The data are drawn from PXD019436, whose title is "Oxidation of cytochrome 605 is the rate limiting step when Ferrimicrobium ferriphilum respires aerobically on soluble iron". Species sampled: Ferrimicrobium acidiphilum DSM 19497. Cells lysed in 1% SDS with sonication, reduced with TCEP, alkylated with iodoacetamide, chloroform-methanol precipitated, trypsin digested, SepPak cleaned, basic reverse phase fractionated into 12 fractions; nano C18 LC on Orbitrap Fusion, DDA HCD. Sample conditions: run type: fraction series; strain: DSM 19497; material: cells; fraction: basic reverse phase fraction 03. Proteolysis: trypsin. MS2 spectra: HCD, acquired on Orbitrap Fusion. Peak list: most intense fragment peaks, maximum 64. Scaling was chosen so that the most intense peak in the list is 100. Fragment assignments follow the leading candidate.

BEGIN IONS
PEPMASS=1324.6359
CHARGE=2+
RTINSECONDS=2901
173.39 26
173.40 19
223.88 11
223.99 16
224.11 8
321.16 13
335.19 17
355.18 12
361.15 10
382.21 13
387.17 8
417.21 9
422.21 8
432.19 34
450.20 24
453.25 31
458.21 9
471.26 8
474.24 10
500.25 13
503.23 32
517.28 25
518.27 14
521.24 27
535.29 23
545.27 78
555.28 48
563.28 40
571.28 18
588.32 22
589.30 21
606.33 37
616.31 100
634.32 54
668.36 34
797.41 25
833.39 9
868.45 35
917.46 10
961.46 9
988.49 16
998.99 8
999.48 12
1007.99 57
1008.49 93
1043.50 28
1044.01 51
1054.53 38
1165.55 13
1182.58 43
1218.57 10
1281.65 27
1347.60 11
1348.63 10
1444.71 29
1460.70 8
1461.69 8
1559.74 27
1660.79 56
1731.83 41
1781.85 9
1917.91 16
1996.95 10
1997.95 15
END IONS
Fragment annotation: y3 +TSK 335.19, y5 +GY 555.28, y6 +L 668.36, y7 +E 797.41, y8 +A 868.45, y9 +W 1054.53, y10 +Q 1182.58, y11 +V 1281.65, y12 +Y 1444.71, y13 +D 1559.74, y14 +T 1660.79, y15 +A 1731.83, y16 +W 1917.91, y17++ +P 1007.99, y18++ +A 1043.50, b5 450.20, b6 +I 563.28, b7 +A 634.32, b9 +PW 917.46, b10 +A 988.49, y10-NH3 1165.55, y17-H2O 1996.95, b5-H2O 432.19, b6-H2O 545.27, b7-H2O 616.31, a5 422.21, a6 535.29, a7 606.33, int APW 355.18, int WAE 387.17, int WAEL 500.25, y17++ iso1 1008.49, y18++ iso1 1044.01, y17-H2O iso1 1997.95
Likeliest peptide: AGGYTIAPWATDYVQWAELGYTSK
Confidence: 0.99
Modified residues: none
Formula: C124H174N28O37
Monoisotopic mass: 2647.2595 Da
Matched intensity: 72%
Bond coverage: 16 of 23
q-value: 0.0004
Organism: Ferrimicrobium acidiphilum
Precursor neutral mass: 2647.257 Da
Residues whose order the peaks leave open: A1-T5, G20-Y21, T22-K24